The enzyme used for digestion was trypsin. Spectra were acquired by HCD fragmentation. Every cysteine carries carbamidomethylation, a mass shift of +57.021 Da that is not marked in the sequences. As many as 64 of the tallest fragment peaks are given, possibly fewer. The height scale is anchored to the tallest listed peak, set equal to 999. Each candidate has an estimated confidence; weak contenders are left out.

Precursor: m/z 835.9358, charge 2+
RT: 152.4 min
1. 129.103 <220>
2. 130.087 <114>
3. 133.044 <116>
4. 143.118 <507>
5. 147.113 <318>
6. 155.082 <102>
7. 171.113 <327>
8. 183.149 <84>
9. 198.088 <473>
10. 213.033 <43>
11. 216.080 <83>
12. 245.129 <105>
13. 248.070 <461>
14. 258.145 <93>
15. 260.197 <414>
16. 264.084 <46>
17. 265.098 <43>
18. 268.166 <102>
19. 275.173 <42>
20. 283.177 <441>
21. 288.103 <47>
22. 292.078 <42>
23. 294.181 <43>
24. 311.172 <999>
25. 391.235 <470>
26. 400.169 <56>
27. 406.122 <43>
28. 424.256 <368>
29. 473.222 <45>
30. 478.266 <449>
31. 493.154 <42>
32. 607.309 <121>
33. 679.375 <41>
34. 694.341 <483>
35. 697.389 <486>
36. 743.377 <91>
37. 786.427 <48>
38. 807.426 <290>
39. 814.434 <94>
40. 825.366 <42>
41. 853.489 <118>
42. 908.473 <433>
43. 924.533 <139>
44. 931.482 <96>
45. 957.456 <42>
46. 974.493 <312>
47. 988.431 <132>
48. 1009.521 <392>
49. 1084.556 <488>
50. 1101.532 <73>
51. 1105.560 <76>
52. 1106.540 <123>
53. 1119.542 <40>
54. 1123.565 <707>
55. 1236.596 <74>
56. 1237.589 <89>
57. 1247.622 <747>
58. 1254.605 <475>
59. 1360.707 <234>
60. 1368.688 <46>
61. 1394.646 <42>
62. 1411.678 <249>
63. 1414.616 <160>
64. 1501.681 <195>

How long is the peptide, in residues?
A total of 14 residues.

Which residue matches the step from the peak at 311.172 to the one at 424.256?
gap=113.084; residue=leucine or isoleucine (L/I); residue mass=113.084

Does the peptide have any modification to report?
Yes, namely carbamylation on the N-terminus.

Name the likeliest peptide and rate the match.
1. [Carbamyl]-GPLLYCARPPQDLK [almost certain]

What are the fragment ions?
[(129.103, "y1-H2O"), (130.087, "y1-NH3"), (133.044, "imm. C(cam)"), (147.113, "y1"), (198.088, "b2"), (260.197, "y2"), (283.177, "a3"), (311.172, "b3"), (424.256, "b4"), (679.375, "y6-H2O"), (697.389, "y6"), (853.489, "y7"), (924.533, "y8"), (957.456, "b8-NH3"), (974.493, "b8"), (1084.556, "y9"), (1247.622, "y10"), (1360.707, "y11"), (1394.646, "b12-NH3"), (1411.678, "b12")]